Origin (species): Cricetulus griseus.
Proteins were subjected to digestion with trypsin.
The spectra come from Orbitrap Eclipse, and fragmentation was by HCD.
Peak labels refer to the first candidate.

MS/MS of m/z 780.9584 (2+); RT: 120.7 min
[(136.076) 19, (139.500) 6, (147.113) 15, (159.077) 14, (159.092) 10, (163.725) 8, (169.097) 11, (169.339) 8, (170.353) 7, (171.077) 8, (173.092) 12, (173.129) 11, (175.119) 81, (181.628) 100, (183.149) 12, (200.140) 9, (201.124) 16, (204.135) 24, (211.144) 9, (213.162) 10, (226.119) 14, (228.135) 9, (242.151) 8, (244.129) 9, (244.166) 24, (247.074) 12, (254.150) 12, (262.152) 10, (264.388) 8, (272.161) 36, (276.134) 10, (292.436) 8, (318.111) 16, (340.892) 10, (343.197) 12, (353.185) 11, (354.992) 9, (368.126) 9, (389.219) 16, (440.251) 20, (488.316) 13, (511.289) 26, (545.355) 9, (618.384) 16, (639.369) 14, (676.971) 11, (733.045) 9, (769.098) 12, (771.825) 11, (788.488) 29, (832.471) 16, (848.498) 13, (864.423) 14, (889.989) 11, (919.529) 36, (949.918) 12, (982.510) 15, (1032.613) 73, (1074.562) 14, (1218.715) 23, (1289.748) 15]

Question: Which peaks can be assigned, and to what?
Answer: y1 = 147.113; y2 = 204.135; y6 = 618.384; y8 = 788.488; y9 = 919.529; y10 = 1032.613; y12 = 1218.715; y13 = 1289.748; b2 = 159.077; b3 = 272.161; b4 = 343.197; b3-H2O = 254.150; b6-H2O = 511.289; a3 = 244.166

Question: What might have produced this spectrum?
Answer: {"SALASVIMGLSTILGK": "99%"}

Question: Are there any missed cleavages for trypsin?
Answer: There are none.

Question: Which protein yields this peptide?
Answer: Protein phosphatase 2, regulatory subunit A, beta (Ppp2r1b, A0A8C2N0K7), residues 326 to 341.

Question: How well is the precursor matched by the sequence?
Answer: That is an error of +4.2 ppm, since the calculated m/z is 780.9551.

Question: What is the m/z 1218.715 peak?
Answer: The peak at m/z 1218.715 is the ion y12, which here means the last 12 residues (SVIMGLSTILGK), charge 1+.